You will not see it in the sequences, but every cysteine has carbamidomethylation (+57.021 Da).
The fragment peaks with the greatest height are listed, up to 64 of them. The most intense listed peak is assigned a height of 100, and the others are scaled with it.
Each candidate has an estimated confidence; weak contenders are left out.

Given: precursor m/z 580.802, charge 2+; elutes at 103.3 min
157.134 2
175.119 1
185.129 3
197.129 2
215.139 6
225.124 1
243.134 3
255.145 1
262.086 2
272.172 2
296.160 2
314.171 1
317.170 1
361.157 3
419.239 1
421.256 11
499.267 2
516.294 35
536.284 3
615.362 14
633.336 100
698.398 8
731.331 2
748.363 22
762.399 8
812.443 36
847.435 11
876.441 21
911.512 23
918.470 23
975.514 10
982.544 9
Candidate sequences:
1) ELAVDPDFVR - 99%
Modifications: none; Molecular formula: C52H81N13O17; Explained intensity: 52%; Bonds covered: 7 of 9; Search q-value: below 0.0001; Species: Toxoplasma gondii; Observed mass: 1159.589 Da
Peak annotations:
157.134 2 internal LA-28
175.119 1 y1
185.129 3 internal LA
197.129 2 ?
215.139 6 a2
225.124 1 b2-18
243.134 3 b2
255.145 1 ?
262.086 2 ?
272.172 2 ?
296.160 2 b3-18
314.171 1 b3
317.170 1 y5(2+)
361.157 3 ?
419.239 1 ?
421.256 11 y3
499.267 2 ?
516.294 35 ?
536.284 3 y4
615.362 14 ?
633.336 100 y5
698.398 8 ?
731.331 2 y6-17
748.363 22 y6
762.399 8 ?
812.443 36 ?
847.435 11 y7
876.441 21 ?
911.512 23 ?
918.470 23 y8
975.514 10 ?
982.544 9 ?

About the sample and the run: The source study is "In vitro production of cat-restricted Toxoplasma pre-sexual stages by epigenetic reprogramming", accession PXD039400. The study's record names Homo sapiens and Toxoplasma gondii RH. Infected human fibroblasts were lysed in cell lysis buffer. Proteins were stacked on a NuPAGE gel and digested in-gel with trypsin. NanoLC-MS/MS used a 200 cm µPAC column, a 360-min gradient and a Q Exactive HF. Experimental condition: strain: RH AP2XII-1 mAID / AP2XI-2 mAID; material: infected human foreskin fibroblast cells; genotype: AP2XII-1 and AP2XI-2 conditional double knockdown (auxin-inducible degron); treatment: indole-3-acetic acid (AP2 depletion); time: 48 h; medium: DMEM with 10% fetal bovine serum. Protease used: trypsin. Analysis was carried out on Q Exactive HF.